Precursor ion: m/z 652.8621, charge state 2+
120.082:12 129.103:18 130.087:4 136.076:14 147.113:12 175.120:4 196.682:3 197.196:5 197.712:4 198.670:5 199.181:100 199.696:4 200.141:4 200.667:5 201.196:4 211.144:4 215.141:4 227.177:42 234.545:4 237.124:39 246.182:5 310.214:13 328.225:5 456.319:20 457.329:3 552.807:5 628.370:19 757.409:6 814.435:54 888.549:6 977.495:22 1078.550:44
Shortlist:
1. LITYGEGS(fo)PLVK 0.90
PTMs: formylation on S8
Theoretical neutral mass: 1303.7024 Da
Precursor error: +5.6 ppm
Bond coverage: 8 of 11
Measured neutral mass: 1303.710 Da
Residues the ladder does not order: G7-S8, P9-L10
Fragment assignments:
120.082 12 unassigned
129.103 18 y(1)-H2O
130.087 4 y(1)-NH3
136.076 14 imm(Y)
147.113 12 y(1)
175.120 4 unassigned
196.682 3 unassigned
197.196 5 unassigned
197.712 4 unassigned
198.670 5 unassigned
199.181 100 a(2)
199.696 4 unassigned
200.141 4 unassigned
200.667 5 unassigned
201.196 4 unassigned
211.144 4 PL internal
215.141 4 IT internal
227.177 42 b(2)
234.545 4 unassigned
237.124 39 unassigned
246.182 5 y(2)
310.214 13 b(3)-H2O
328.225 5 b(3)
456.319 20 y(4)
457.329 3 unassigned
552.807 5 unassigned
628.370 19 y(6)
757.409 6 y(7)
814.435 54 y(8)
888.549 6 unassigned
977.495 22 y(9)
1078.550 44 y(10)

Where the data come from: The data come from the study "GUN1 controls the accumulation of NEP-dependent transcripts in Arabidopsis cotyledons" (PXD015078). The sample derives from Arabidopsis thaliana. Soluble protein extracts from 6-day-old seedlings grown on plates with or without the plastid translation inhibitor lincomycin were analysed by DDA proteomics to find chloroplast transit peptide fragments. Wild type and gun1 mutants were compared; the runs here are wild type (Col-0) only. Recorded for this sample: strain: Col-0; genotype: wild type; material: seedlings (cotyledons); treatment: lincomycin; time: 6 days after sowing; extract: soluble protein fraction. Digested with trypsin. The mass spectrometer was Q Exactive.